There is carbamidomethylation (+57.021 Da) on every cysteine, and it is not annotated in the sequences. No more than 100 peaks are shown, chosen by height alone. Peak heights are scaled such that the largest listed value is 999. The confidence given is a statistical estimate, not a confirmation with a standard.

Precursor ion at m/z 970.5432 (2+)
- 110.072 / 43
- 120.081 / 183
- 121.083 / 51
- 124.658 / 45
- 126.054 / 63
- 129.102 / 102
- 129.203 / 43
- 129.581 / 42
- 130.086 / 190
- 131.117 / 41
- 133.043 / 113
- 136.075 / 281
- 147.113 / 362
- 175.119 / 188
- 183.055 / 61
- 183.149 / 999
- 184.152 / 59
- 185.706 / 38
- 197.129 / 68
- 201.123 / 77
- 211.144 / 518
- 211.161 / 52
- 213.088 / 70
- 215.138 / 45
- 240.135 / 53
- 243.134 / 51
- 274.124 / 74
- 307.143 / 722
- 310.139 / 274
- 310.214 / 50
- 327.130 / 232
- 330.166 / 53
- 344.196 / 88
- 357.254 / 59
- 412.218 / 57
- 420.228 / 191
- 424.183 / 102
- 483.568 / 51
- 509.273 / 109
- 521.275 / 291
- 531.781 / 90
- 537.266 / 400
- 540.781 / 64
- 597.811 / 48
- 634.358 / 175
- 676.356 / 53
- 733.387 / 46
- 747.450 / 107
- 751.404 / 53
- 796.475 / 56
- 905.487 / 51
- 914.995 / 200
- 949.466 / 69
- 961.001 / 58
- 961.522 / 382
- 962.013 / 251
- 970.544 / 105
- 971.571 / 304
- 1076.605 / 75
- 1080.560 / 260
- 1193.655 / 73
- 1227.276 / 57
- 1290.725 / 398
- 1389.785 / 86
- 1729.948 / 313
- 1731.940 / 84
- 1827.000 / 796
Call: LPPDNITLDTLLLTLCK, 0.99
Monoisotopic mass: 1939.0700 Da | Error: +1.0 ppm | Bond coverage: 13 of 16 | Precursor neutral mass: 1939.072 Da | Residues the ladder does not order: P3-N5, D9-T10
Ions assigned: y1-H2O (129.102); y1-NH3 (130.086); C(cam) immonium (133.043); y1 (147.113); a2 (183.149); a2 13C (184.152); int IT-H2O (197.129); b2 (211.144); int PD (213.088); int IT (215.138); int LC (274.124); y2 (307.143); int PPD (310.139); int PDN (327.130); int TLD (330.166); y3 (420.228); int PPDN (424.183); a5 (509.273); y4 (521.275); b5 (537.266); y5 (634.358); b7-H2O (733.387); y6 (747.450); b7 (751.404); y16-NH3^2 (905.487); p-H2O^2 (961.522); p^2 (970.544); y9 (1076.605); b10 (1080.560); b11 (1193.655); y11 (1290.725); y15 (1729.948); y16 (1827.000)

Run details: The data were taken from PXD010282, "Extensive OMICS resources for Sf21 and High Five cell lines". Organisms in this study: Spodoptera frugiperda and Trichoplusia ni. The digesting enzyme was trypsin. Fragment m/z values are singly charged equivalents where a charge could be assigned, and as recorded otherwise.